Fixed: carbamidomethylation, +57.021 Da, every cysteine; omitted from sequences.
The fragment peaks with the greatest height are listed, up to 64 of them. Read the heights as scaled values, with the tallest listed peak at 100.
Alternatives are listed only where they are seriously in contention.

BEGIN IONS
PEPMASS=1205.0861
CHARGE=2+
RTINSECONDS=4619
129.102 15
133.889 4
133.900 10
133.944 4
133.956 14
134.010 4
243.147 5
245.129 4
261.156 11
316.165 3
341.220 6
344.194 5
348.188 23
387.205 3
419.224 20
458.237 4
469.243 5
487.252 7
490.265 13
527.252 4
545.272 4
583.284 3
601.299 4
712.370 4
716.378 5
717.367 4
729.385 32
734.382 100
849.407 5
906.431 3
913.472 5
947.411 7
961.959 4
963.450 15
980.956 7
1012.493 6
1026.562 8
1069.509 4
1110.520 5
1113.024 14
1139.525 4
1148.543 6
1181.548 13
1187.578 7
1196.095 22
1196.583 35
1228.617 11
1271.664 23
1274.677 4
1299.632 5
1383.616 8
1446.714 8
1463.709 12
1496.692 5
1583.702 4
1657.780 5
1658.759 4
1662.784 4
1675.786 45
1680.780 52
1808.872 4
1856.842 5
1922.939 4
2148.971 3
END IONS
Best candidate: IASNTGGKPSLSDAFGGDPFAASNK, probability 99%
Elemental formula: C104H161N29O37; Theoretical neutral mass: 2408.1608 Da; Bonds covered: 19 of 24; Neutral mass: 2408.158 Da; Order not fixed by the main ion series: P9-S10, S12-D13, P19-F20, N24-K25
Identified fragments: 129.102 y1-H2O, 243.147 y2-H2O, 245.129 PF internal, 261.156 y2, 316.165 PFA internal, 344.194 TGGK internal, 348.188 y3, 419.224 y4, 469.243 b5-H2O, 487.252 b5, 490.265 y5, 527.252 b6-NH3, 583.284 b7-H2O, 601.299 b7, 712.370 b8-NH3, 716.378 y7-H2O, 729.385 b8, 734.382 y7, 849.407 y8, 906.431 y9, 913.472 b10, 961.959 y20^2, 963.450 y10, 1012.493 y21^2, 1026.562 b11, 1069.509 y22^2, 1110.520 y11, 1113.024 y23^2, 1139.525 y24-H2O^2, 1148.543 y24^2, 1181.548 y12, 1196.095 precursor-H2O^2, 1196.583 precursor-NH3^2, 1228.617 b13, 1271.664 a14, 1299.632 b14, 1383.616 y14, 1446.714 b15, 1496.692 y15, 1657.780 b18-H2O, 1658.759 b18-NH3, 1662.784 y17-H2O, 1675.786 b18, 1680.780 y17, 1808.872 y18, 1922.939 y20

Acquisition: The material is from Marchantia polymorpha. Recorded for this sample: run type: fraction series; material: thallus with rhizoids; pooled conditions: Tak-1, Tak-2, Mpfer-1, Mpmri-1; extract: strong cation exchange fractionation; fraction: SCX fraction 8. The protease used was trypsin. Fragmentation by HCD; spectra measured on Q Exactive Plus.